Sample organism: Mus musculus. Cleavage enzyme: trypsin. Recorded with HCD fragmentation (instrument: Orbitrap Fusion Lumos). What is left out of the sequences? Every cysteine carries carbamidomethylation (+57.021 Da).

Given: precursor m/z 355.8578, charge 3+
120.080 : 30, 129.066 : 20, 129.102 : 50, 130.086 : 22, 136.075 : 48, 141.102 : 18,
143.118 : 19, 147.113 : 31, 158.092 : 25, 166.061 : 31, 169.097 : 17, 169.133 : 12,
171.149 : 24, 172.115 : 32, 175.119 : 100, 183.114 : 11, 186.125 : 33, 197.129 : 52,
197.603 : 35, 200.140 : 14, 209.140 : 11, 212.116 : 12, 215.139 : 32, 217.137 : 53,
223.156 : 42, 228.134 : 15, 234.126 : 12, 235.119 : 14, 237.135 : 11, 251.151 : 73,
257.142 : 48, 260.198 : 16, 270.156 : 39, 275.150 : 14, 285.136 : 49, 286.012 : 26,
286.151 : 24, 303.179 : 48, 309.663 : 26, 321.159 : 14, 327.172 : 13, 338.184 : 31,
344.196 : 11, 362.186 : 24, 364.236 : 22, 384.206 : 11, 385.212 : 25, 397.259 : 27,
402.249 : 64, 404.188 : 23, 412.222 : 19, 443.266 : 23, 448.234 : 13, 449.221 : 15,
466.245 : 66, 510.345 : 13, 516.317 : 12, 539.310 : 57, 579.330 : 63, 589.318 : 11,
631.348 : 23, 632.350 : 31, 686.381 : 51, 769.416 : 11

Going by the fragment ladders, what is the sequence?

Precursor (3+) at m/z 355.8578: neutral mass 1064.552 Da.

The y-ion series, read from the C-terminus, with a start of 19.018 (water plus a proton):
y1 175.119: +156.101 = R
y2 303.179: +128.060 = Q
y3 402.249: +99.070 = V
y4 539.310: +137.061 = H
y5 686.381: +147.071 = F
Last y ion to MH+: 379.18 = an open gap

So far the sequence reads [379.18]FHVQR, with masses in place of the unread parts.

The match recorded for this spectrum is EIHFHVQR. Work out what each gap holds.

EIH accounts for the 379.18 gap (calc. 379.186).
Whole peptide: calculated 1064.552 Da, measured 1064.552.

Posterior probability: 99%
Peak labels:
| m/z | ion |
|---|---|
| 175.12 | y1 |
| 402.25 | y3 |
| 539.31 | y4 |
| 686.38 | y5 |
| 303.18 | y2 |
| 270.16 | y4^2 |
| 215.14 | a2 |
| 120.08 | imm(F) |
| 385.21 | y3-17 |
| 158.09 | y1-17 |
| 362.19 | b3-18 |
| 286.15 | y2-17 |
| 412.22 | y6^2 |
| 275.15 | y6^3 |
| 384.21 | int(FHV) |